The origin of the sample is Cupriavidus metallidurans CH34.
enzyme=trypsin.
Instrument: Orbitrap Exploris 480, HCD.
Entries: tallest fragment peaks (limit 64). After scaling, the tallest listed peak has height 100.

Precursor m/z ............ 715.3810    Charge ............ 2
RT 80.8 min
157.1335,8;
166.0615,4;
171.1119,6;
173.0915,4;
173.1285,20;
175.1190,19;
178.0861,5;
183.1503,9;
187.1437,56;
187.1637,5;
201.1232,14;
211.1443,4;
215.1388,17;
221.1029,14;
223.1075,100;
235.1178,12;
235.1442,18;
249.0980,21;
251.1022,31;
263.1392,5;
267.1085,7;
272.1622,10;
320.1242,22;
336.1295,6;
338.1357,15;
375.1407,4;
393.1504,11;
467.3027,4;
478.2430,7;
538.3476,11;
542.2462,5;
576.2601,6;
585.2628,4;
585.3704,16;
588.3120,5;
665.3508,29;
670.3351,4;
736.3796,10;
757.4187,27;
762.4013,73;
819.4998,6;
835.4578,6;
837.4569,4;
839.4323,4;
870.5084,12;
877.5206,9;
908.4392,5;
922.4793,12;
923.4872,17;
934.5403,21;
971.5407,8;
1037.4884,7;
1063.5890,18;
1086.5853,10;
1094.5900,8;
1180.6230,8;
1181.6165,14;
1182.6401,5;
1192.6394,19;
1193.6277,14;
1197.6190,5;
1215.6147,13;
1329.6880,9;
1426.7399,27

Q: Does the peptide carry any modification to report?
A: Affirmative: deamidation on N8.

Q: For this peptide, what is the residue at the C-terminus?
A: R = arginine.

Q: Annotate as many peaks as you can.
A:
175.1190: y1
187.1437: a2
215.1388: b2
272.1622: internal TIG
467.3027: y4-NH3
542.2462: b5-H2O
585.3704: y5
757.4187: y7
870.5084: y8
971.5407: y9
1086.5853: y10
1197.6190: y11-H2O
1215.6147: y11

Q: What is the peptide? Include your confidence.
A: TIEDTIGN[Deamidated]TPLVR
Est. probability: 98%

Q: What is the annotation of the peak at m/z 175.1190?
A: The signal at m/z 175.1190 is annotated y1: the last residue (R), charge 1+.

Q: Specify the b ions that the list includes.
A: b2.

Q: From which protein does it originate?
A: Cysteine synthase (cysM, Q1LQF9), residues 16 to 28.

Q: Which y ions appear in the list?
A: y1, y5, y7, y8, y9, y10 and y11.